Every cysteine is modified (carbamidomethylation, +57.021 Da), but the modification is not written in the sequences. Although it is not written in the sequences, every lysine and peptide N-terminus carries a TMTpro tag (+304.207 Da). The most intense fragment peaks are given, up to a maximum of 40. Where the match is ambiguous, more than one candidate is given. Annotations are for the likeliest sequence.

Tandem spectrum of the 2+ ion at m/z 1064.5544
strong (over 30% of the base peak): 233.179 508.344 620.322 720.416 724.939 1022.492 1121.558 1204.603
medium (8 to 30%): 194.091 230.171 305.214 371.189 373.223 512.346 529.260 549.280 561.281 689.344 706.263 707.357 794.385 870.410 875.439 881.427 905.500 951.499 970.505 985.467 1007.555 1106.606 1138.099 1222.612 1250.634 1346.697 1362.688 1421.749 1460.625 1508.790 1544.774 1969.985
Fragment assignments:
mz,ion
305.214,intact tag
508.344,y2
549.280,b2
620.322,b3
689.344,b4-H2O
707.357,b4
720.416,y4
794.385,b5
875.439,b6-H2O
1007.555,y6
1022.492,b7
1106.606,y7
1121.558,b8
1204.603,b9-H2O
1222.612,b9
1421.749,y10
1508.790,y11
Match: DEASSVEVTWPDGK (99%)
Matched intensity: 55%; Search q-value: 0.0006; Source protein: Cartilage acidic protein 1 (CRTAC1, Q9NQ79); Protein positions: 498-511; Organism: Homo sapiens; Neutral mass: 2127.094 Da

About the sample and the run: This one is from Homo sapiens. The sample: run type: fraction series; material: spinal cord tissue; extract: high-pH reversed-phase peptide fraction; fraction: 55. Proteins were digested with trypsin. Recorded with HCD fragmentation (instrument: Orbitrap Astral).